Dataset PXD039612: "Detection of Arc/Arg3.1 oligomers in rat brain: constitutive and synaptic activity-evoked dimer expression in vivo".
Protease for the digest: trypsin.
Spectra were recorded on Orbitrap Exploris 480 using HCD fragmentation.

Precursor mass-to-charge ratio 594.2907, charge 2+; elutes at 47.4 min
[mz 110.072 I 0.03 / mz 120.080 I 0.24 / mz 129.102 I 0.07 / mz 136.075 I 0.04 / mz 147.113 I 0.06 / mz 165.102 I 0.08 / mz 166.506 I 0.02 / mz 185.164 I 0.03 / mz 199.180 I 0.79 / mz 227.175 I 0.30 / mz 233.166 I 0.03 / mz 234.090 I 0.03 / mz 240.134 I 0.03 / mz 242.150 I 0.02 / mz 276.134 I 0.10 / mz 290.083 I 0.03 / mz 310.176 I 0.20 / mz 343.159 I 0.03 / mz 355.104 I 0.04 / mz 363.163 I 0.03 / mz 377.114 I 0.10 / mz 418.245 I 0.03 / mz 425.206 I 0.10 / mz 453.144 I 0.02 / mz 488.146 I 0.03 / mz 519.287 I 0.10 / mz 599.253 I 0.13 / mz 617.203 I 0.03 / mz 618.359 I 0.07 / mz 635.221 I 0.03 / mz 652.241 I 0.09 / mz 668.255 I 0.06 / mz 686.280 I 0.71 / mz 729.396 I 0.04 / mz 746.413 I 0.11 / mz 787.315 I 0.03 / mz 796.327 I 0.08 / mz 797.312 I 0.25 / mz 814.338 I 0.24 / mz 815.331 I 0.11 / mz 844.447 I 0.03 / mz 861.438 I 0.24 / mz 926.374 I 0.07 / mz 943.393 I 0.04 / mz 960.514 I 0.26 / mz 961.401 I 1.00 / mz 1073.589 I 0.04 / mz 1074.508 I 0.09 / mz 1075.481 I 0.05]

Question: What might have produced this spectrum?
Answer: LIFQSC[Propionamide]DYK (prob. 90%)

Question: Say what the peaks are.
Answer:
120.080	imm F
129.102	y1-H2O
136.075	imm Y
147.113	y1
199.180	a2
227.175	b2
276.134	int FQ
290.083	int C[Propionamide]D
310.176	y2
377.114	int SC[Propionamide]D
425.206	y3
453.144	int C[Propionamide]DY
599.253	y4
686.280	y5
796.327	y6-H2O
797.312	y6-NH3
814.338	y6
943.393	y7-H2O
961.401	y7